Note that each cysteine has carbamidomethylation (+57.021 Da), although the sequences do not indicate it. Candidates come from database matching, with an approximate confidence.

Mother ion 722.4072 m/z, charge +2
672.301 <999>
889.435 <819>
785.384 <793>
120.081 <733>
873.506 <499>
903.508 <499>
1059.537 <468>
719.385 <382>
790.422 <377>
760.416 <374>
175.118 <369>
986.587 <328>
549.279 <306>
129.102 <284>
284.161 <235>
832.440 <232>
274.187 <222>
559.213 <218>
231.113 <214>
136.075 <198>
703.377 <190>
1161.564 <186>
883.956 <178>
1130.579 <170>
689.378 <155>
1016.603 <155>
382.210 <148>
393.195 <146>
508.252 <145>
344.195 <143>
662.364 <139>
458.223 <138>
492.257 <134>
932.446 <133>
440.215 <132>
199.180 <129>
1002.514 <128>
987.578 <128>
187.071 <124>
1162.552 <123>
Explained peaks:
689.378 → y7
760.416 → y8 +A
873.506 → y9 +L
986.587 → y10 +I
458.223 → b5
129.102 → y1-H2O
440.215 → b5-H2O
Top hit: GTGELILAALDSGVK (90%)
Modifications: none
Calculated monoisotopic mass: 1442.7981 Da
Error: +1.2 ppm
Backbone bonds with an ion: 4 of 14
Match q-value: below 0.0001
From protein: Glycerate kinase (BATR1942_17990, A0ABN3ZEL8)
Neutral mass: 1442.800 Da

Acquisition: Species: Bacillus atrophaeus ATCC 9372. Recorded for this sample: strain: ATCC 9372; material: spores; extract: SDS-PAGE single band, trypsin digest. The sample was digested using trypsin. Measured on Q Exactive HF.